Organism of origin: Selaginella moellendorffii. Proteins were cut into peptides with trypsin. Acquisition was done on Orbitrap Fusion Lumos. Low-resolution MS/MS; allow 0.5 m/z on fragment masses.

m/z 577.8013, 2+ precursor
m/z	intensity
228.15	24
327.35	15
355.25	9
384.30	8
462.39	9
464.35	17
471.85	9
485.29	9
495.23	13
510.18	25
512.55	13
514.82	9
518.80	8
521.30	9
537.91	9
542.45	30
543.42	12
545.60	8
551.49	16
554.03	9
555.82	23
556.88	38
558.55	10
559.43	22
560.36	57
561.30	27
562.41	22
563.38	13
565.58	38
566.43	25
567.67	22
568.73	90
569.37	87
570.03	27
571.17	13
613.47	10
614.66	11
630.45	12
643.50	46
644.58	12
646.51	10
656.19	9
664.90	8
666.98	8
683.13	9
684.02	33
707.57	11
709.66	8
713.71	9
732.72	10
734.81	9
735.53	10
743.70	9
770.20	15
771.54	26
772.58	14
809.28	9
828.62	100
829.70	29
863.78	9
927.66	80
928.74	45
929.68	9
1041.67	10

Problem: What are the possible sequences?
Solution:
#1 LNVGQTGFYR: 0.99

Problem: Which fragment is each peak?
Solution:
mz,ion
228.15,b2
327.35,b3
384.30,b4
464.35,y8^2+
485.29,y3
512.55,b5 or y9-H2O^2+
542.45,y4
543.42,y4 iso1
568.73,precursor-H2O^2+
613.47,b6
643.50,y5
644.58,y5 iso1
771.54,y6
772.58,y6 iso1
828.62,y7
829.70,y7 iso1
927.66,y8
928.74,y8 iso1
1041.67,y9

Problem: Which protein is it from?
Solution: Aminopeptidase (SELMODRAFT_446442, D8SRF0), residues 566 to 575 (other genes whose proteins hold it: 1).